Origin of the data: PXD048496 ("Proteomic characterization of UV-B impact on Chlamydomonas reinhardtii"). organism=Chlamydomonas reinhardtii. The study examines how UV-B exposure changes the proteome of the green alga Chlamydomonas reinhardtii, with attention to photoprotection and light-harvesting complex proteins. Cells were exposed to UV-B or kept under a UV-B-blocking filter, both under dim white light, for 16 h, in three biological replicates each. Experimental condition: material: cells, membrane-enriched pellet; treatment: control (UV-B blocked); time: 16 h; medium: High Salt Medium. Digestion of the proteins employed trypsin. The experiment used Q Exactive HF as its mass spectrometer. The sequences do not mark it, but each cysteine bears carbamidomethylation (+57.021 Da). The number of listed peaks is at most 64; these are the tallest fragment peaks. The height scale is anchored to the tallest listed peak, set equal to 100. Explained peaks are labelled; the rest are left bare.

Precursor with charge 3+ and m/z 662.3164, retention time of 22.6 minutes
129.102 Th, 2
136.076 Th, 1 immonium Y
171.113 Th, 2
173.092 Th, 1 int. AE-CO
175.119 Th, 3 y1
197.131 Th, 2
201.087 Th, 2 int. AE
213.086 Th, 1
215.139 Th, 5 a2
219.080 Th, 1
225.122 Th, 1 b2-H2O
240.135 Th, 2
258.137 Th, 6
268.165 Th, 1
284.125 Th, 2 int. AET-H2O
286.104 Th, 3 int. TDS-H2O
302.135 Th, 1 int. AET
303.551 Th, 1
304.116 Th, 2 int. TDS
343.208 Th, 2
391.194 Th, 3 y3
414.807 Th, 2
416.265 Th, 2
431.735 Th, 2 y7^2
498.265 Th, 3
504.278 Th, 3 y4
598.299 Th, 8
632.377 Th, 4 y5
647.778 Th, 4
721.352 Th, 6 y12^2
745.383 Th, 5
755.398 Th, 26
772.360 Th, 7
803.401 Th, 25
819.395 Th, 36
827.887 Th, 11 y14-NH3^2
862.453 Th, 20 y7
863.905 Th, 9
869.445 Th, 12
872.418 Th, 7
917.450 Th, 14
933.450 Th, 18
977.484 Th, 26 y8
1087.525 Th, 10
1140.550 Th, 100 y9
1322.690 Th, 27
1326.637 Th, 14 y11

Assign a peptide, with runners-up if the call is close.
ELAETDSVYDTEKLSER
Confidence in the match: very high, 99%

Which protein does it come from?
RuBisCO large subunit-binding protein subunit alpha, chloroplastic (Q42694), residues 385 to 401; number of other genes with the same peptide: 1.